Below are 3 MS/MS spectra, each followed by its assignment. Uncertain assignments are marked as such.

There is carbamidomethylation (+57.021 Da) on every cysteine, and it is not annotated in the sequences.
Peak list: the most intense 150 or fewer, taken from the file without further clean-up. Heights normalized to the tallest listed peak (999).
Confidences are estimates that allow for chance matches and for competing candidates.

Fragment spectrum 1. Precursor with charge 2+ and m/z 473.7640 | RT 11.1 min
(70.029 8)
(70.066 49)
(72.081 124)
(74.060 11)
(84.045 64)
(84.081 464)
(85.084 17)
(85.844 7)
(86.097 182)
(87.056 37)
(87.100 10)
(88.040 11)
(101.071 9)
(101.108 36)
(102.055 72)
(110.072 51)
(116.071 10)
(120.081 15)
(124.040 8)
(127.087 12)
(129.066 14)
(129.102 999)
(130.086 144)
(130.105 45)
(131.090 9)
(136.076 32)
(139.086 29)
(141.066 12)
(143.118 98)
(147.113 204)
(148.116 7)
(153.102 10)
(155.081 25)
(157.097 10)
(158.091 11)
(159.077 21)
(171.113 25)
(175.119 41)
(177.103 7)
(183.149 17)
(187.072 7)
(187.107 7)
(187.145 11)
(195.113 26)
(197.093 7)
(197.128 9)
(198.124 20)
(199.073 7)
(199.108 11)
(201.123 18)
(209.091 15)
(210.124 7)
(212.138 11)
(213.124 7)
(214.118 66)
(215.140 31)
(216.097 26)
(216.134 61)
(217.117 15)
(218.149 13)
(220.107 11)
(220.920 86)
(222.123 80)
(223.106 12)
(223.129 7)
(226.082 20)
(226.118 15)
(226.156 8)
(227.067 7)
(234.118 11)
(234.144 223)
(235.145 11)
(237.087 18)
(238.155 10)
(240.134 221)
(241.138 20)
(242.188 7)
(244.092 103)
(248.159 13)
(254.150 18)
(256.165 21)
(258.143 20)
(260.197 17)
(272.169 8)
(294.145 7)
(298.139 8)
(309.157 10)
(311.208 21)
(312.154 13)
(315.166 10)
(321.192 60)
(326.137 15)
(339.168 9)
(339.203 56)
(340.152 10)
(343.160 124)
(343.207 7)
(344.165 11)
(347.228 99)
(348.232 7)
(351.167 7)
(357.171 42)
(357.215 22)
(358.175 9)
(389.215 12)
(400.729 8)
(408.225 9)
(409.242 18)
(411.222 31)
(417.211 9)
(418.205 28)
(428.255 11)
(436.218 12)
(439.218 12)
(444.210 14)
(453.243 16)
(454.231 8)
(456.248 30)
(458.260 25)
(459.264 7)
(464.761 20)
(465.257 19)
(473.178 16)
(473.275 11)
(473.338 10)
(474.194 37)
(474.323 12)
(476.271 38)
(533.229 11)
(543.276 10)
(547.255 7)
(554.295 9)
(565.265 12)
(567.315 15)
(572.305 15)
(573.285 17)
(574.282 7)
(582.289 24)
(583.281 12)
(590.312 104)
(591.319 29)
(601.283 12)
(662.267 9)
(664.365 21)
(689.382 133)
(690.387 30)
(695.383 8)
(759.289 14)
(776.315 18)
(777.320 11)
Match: EKVNELSK
Posterior probability: 90%
Alternatives: none close
Mods: none
Precursor mass error: +0.4 ppm
Ions assigned:
147.113 y1
234.144 y2
347.228 y3
476.271 y4
590.312 y5
689.382 y6
409.242 y7++
258.143 b2
357.215 b3
129.102 y1-H2O
130.086 y1-NH3
216.134 y2-H2O
217.117 y2-NH3
458.260 y4-H2O
572.305 y5-H2O
573.285 y5-NH3
400.729 y7-NH3++
240.134 b2-H2O
339.203 b3-H2O
453.243 b4-H2O
454.231 b4-NH3
582.289 b5-H2O
102.055 a1
464.761 p-H2O++
343.160 int. VNE
444.210 int. NELS
72.081 imm. V
84.045 imm. E-H2O
84.081 imm. K-NH3
86.097 imm. L/I
87.056 imm. N
101.108 imm. K
85.084 imm. K-NH3 isotope
87.100 imm. L/I isotope
130.105 y1-H2O isotope
131.090 y1-NH3 isotope
148.116 y1 isotope
235.145 y2 isotope
241.138 b2-H2O isotope
344.165 int. VNE isotope
348.232 y3 isotope
459.264 y4-H2O isotope
591.319 y5 isotope
690.387 y6 isotope

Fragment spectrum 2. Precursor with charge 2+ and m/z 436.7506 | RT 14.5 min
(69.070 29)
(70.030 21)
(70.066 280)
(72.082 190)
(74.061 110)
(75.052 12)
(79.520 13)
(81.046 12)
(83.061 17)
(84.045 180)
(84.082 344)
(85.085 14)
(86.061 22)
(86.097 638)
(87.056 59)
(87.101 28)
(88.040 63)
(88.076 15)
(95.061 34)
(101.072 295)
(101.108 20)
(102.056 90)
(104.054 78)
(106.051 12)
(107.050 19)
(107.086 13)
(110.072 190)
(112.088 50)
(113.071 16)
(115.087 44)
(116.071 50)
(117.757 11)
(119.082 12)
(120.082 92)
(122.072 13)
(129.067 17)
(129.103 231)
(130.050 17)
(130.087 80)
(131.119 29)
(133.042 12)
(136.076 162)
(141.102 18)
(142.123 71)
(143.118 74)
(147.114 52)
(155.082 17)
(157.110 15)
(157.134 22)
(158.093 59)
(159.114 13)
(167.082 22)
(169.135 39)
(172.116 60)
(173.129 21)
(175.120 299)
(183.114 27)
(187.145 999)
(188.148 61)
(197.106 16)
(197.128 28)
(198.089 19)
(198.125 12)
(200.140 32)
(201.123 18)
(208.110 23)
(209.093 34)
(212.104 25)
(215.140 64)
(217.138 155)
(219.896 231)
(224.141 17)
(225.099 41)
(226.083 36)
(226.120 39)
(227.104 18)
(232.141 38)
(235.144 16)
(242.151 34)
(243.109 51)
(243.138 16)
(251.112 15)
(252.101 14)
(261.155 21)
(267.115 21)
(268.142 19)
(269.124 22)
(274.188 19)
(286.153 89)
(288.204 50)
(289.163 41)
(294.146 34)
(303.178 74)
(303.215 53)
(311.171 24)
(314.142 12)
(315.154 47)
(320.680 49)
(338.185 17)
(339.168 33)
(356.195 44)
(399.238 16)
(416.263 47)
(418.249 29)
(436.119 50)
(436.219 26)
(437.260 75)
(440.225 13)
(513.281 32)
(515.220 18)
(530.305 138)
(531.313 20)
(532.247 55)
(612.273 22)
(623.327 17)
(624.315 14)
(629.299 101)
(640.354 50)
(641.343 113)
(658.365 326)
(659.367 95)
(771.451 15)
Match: TIQNQLR
Posterior probability: 75%
Alternatives: TIQNIQR (confidence 15%)
More than one sequence is compatible with the scan.
Ions assigned, taking the likeliest candidate:
175.120 y1
288.204 y2
416.263 y3
530.305 y4
658.365 y5
771.451 y6
215.140 b2
157.110 y1-H2O
158.093 y1-NH3
399.238 y3-NH3
513.281 y4-NH3
641.343 y5-NH3
197.128 b2-H2O
74.061 a1
187.145 a2
356.195 int. IQN
84.045 imm. Q-NH3
86.097 imm. L/I
87.056 imm. N
101.072 imm. Q
112.088 imm. R-NH3
87.101 imm. L/I isotope
188.148 a2 isotope
531.313 y4 isotope
659.367 y5 isotope

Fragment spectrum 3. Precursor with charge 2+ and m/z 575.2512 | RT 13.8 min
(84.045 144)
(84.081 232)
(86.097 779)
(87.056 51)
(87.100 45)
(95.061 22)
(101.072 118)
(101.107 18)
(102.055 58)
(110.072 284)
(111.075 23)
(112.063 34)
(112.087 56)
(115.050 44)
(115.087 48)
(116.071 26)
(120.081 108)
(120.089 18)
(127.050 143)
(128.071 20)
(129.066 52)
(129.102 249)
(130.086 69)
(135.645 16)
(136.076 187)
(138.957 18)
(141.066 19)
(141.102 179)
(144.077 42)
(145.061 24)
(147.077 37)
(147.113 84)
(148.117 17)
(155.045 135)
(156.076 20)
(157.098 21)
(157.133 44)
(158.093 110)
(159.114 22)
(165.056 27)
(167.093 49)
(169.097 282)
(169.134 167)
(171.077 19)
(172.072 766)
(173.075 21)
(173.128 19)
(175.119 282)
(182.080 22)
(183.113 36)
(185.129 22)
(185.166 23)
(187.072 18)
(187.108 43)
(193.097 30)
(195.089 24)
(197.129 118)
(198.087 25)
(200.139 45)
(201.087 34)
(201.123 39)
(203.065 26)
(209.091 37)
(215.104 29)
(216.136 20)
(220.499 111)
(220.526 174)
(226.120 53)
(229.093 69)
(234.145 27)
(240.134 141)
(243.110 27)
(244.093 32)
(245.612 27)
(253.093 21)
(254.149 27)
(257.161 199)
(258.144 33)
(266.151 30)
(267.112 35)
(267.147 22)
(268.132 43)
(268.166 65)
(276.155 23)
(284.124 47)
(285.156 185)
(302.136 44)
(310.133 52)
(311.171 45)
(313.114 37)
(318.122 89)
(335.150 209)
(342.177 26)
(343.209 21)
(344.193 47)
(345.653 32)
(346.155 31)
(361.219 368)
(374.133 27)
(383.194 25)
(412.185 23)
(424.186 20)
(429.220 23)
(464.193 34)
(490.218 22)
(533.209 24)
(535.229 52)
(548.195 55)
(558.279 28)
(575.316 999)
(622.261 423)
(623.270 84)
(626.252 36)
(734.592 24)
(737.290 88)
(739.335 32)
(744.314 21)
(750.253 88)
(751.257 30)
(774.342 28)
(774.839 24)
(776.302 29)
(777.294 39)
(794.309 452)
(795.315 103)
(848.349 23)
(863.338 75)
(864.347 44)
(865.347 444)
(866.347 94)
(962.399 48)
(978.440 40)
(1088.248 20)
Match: GNIAGDSAECR
Posterior probability: 99%
Alternatives: none close
Mods: only the fixed ones
Precursor mass error: -0.2 ppm
Source protein: Importin subunit alpha (PF3D7_0812400, Q8IAW0)
Specificity: one end was not made by the enzyme
Ions assigned:
175.119 y1
335.150 y2
464.193 y3
535.229 y4
622.261 y5
737.290 y6
794.309 y7
865.347 y8
978.440 y9
172.072 b2
285.156 b3
158.093 y1-NH3
318.122 y2-NH3
776.302 y7-H2O
155.045 b2-NH3
267.147 b3-H2O
268.132 b3-NH3
144.077 a2
257.161 a3
101.072 int. AG-CO
129.066 int. AG
157.133 int. IA-CO
185.129 int. IA
201.087 int. AE
203.065 int. DS
244.093 int. AGD
84.045 imm. E-H2O
86.097 imm. L/I
87.056 imm. N
102.055 imm. E
112.087 imm. R-NH3
87.100 imm. L/I isotope
173.075 b2 isotope
623.270 y5 isotope
795.315 y7 isotope
866.347 y8 isotope

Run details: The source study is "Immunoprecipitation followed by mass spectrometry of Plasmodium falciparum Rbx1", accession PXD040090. Sample species: Plasmodium falciparum 3D7. The sample: genotype: episomal PfRbx1-myc expression; treatment: Myc-Trap immunoprecipitation; extract: anti-Myc immunoprecipitate eluate. The proteins underwent trypsin digestion. Acquisition: HCD on Q Exactive HF.